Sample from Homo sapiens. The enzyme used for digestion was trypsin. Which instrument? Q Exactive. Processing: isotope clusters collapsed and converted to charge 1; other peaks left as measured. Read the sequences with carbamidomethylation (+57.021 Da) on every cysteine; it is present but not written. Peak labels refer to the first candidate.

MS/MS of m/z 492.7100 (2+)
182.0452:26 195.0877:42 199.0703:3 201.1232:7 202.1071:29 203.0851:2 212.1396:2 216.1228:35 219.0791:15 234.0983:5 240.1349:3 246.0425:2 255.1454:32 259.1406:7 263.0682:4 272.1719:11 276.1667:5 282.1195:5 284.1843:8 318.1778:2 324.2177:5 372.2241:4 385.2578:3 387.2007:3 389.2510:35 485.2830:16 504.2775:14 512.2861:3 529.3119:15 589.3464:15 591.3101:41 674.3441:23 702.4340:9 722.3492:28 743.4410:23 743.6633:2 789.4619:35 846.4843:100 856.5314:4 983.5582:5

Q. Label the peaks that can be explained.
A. 199.07 [b2-CH4SO]; 259.14 [y2-NH3]; 263.07 [b2]; 276.17 [y2]; 372.22 [y3-NH3]; 389.25 [y3]; 504.28 [y4]; 591.31 [y5]; 722.35 [y6]

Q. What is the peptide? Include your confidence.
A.
1. DM(ox)MSDLTR - 99%

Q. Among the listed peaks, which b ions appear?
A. b2.

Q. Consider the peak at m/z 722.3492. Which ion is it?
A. m/z 722.3492: y6, the last 6 residues (MSDLTR), charge 1+.

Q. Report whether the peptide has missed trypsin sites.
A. Missed sites: 0.